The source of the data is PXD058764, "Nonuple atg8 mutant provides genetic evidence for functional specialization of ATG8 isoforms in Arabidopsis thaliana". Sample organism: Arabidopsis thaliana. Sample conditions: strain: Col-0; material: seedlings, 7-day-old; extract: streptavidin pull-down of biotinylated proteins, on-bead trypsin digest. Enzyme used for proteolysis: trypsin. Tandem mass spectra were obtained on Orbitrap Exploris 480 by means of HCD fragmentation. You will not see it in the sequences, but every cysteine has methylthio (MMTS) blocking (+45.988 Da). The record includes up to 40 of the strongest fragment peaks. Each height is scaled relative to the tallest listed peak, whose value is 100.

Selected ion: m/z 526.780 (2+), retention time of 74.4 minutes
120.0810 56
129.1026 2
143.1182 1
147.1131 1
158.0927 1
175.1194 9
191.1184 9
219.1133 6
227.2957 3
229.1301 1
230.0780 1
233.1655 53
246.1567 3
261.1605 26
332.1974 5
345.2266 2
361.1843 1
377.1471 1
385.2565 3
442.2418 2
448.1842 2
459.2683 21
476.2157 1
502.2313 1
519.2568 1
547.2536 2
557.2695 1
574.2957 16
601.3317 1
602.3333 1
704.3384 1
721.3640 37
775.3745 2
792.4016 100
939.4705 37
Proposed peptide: IFAFDNVAR
Estimated confidence: 0.99
Alternatives: -
Mods: none | Chemical formula: C49H73N13O13 | Backbone bonds with an ion: 8 of 8 | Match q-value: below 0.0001 | Observed mass: 1051.545 Da | Order not shown by the fragments: none
Fragment annotation:
ion	m/z
imm. F	120.08
y1-NH3+	158.09
y1+	175.12
internal-FA-CO	191.12
internal-FA	219.11
y2-NH3+	229.13
internal-DN	230.08
a2+	233.17
y2+	246.16
b2+	261.16
b3+	332.20
y3+	345.23
y6++	361.18
internal-FDN	377.15
y4-NH3+	442.24
internal-AFDN	448.18
y4+	459.27
internal-FDNV	476.22
y5-NH3+	557.27
y5+	574.30
y6-NH3+	704.34
y6+	721.36
y7-NH3+	775.37
y7+	792.40
y8+	939.47